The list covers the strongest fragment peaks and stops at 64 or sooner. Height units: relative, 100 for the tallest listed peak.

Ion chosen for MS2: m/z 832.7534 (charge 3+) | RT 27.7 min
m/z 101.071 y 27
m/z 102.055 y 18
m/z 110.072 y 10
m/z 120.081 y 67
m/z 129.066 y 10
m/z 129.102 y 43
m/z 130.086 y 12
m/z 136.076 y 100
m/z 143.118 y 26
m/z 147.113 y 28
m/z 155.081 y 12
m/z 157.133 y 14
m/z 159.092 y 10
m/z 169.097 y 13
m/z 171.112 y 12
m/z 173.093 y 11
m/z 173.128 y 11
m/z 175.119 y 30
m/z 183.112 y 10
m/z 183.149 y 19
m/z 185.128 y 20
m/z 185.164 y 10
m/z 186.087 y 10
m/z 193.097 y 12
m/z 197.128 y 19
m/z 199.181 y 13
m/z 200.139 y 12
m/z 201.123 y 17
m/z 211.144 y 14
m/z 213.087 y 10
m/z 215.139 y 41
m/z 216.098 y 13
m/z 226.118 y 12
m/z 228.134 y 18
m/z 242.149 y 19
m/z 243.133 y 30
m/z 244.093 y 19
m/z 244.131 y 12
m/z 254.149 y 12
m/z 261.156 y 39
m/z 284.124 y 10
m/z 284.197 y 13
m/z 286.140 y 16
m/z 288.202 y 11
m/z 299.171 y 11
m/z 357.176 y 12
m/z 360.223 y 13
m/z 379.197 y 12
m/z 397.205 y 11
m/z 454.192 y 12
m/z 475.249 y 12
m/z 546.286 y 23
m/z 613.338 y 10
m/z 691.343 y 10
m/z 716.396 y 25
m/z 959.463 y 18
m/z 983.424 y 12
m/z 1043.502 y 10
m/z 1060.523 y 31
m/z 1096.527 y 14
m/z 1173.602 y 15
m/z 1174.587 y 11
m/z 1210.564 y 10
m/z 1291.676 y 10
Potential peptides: {"ELATEFLENYLLTNEGLADVNK": "99%"}
Formula: C111H174N26O39
Calculated monoisotopic mass: 2495.2431 Da
Matched intensity: 63%
Bond coverage: 11 of 21
Peak labels: a1 = 102.055, imm F = 120.081, y1-H2O = 129.102, y1-NH3 = 130.086, imm Y = 136.076, int GL-CO = 143.118, y1 = 147.113, int AT-H2O = 155.081, int LA-CO = 157.133, int GL = 171.112, int AT = 173.093, int LA = 185.128, a2 = 215.139, int TN = 216.098, int GLA = 242.149, b2 = 243.133, int EN = 244.093, y2-NH3 = 244.131, y2 = 261.156, int ADV = 286.140, int LEN = 357.176, y3 = 360.223, b4-H2O = 397.205, y4 = 475.249, y5 = 546.286, y7 = 716.396, y9 = 959.463, y10-NH3 = 1043.502, y10 = 1060.523, y11 = 1173.602, b10 = 1210.564

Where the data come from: enzyme=trypsin. Instrument: Q Exactive HF, HCD.